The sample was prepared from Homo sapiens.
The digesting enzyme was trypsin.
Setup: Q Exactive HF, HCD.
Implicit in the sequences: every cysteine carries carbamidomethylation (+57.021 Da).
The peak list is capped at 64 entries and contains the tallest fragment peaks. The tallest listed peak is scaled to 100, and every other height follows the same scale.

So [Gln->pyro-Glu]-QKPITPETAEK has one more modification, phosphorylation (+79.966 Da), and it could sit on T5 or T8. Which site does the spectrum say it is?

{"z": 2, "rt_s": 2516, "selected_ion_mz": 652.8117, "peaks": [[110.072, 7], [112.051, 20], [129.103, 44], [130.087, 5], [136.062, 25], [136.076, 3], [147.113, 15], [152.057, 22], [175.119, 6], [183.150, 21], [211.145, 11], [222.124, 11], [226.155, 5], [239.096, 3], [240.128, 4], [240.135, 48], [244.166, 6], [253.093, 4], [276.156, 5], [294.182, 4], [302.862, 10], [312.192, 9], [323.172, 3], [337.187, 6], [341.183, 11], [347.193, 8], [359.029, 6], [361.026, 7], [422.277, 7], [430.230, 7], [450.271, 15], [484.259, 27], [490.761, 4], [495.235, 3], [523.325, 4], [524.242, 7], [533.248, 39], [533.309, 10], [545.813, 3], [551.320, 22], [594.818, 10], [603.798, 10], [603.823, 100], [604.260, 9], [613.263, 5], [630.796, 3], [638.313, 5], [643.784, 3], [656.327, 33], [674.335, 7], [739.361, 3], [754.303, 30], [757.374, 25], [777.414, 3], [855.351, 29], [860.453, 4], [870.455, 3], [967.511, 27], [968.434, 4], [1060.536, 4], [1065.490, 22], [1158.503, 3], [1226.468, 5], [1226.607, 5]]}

With the modification at T8, the peptide reads [Gln->pyro-Glu]-QKPITPET[Phospho]AEK. ion(s): b5 at 551.320, y6 at 754.303 and b7 at 777.414 | fits: T8 | does not fit: T5.

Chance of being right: 0.99
Fragment assignments:
129.103 y1-H2O
130.087 y1-NH3
147.113 y1
183.150 int PI-CO
211.145 int PI
222.124 b2-H2O
226.155 int KP
240.135 b2
276.156 y2
294.182 int PIT-H2O
312.192 int PIT
337.187 b3
347.193 y3
422.277 a4
430.230 y4-H3PO4
450.271 b4
484.259 y9-H3PO4++
523.325 a5
524.242 y9-H2O++
533.248 y9++
533.309 b5-H2O
551.320 b5
603.823 prec-H3PO4++
656.327 y6-H3PO4
754.303 y6
757.374 y7-H3PO4
777.414 b7
855.351 y7
860.453 b8-H3PO4
870.455 y8-H3PO4
967.511 y9-H3PO4
968.434 y8
1060.536 b10-H3PO4
1065.490 y9
1158.503 b10